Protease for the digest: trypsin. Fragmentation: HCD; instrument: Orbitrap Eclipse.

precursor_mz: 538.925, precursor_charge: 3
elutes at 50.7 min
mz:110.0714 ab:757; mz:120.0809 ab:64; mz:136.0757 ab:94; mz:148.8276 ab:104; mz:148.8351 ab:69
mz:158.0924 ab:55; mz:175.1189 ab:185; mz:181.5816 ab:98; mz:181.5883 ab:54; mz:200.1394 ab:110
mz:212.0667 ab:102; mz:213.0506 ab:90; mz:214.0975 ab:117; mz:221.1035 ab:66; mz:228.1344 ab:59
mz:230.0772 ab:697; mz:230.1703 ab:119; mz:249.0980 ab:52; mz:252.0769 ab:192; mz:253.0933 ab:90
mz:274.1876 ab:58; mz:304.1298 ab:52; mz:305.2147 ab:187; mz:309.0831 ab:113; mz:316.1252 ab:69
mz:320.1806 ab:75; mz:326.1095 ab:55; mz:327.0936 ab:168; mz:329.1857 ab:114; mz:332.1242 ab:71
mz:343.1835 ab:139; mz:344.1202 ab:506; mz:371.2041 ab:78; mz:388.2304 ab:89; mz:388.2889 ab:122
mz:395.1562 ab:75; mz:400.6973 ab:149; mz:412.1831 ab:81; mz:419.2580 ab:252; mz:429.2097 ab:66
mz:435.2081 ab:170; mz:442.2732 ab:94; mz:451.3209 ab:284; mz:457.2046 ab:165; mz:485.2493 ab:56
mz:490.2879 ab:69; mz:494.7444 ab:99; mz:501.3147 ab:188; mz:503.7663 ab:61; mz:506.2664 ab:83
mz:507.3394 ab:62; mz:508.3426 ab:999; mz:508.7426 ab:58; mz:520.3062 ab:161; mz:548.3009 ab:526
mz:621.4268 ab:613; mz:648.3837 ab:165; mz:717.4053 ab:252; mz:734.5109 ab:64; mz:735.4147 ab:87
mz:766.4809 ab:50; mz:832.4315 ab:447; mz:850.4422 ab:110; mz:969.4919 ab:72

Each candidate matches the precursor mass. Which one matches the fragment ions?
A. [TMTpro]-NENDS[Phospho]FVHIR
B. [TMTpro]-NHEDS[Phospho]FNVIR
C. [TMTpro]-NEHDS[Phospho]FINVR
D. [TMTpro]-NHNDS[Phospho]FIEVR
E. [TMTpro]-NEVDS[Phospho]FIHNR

Candidate C. Number of matched b and y ions: 3 for A, 6 for B, 9 for C, 3 for D and 3 for E.

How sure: 99%
Peak assignments:
  110.0714 immonium H
  548.3009 b2+
  832.4315 y7-H3PO4+
  717.4053 y6-H3PO4+
  419.2580 b1+
  501.3147 y4+
  305.2147 tag ion
  175.1189 y1+
  435.2081 b5-H3PO4++
  648.3837 y5+
  520.3062 a2+
  400.6973 b4++
  343.1835 b3++
  388.2304 y3+
  506.2664 prec-H3PO4+++
  371.2041 y3-NH3+
  969.4919 y8-H3PO4+
  120.0809 immonium F
  274.1876 y2+
  508.7426 b6-H3PO4++
  485.2493 y8-H3PO4++
  158.0924 y1-NH3+